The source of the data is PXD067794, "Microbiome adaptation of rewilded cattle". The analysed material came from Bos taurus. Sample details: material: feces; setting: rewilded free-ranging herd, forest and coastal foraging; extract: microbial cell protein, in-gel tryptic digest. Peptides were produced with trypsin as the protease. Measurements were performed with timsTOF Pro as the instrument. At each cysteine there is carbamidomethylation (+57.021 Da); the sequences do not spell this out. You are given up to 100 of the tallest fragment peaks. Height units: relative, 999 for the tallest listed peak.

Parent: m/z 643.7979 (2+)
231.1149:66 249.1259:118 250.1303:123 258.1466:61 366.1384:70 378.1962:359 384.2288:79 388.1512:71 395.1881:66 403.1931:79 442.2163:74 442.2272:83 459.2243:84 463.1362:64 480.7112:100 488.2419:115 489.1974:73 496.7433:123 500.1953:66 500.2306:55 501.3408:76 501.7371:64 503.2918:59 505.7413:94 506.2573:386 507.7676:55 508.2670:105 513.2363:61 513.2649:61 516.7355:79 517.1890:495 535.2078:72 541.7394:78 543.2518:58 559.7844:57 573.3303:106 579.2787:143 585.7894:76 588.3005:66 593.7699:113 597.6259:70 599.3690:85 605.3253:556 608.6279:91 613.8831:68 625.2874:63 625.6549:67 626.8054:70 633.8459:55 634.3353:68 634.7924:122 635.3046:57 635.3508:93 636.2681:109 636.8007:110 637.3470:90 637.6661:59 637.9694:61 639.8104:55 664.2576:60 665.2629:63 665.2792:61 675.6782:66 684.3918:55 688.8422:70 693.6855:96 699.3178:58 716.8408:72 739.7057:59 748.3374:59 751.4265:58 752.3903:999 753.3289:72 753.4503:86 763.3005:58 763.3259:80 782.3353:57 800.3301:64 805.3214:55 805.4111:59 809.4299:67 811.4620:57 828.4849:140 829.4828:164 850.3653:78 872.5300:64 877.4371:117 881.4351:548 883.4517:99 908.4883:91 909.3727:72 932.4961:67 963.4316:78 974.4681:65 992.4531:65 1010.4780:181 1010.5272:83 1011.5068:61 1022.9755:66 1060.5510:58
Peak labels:
378.1962	y4+
506.2573	y5+ +Q
605.3253	y6+ +V
752.3903	y7+ +F
881.4351	y8+ +E
1010.4780	y9+ +E
505.7413	y9++
579.2787	y10++ +F
535.2078	b4+
488.2419	y5-H2O+
588.3005	y6-NH3+
992.4531	y9-H2O+
496.7433	y9-H2O++
388.1512	b3-H2O+
517.1890	b4-H2O+
664.2576	b5-H2O+
763.3259	b6-H2O+
249.1259	a2+
634.7924	precursor-H2O++
Candidate peptides:
1) EFEEFVQSSGK | 0.99
Monoisotopic mass: 1285.5826 Da; Precursor mass error: -1.1 ppm; Intensity explained: 43%; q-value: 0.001; Observed mass: 1285.581 Da; Stretches of unproven order: S8-K11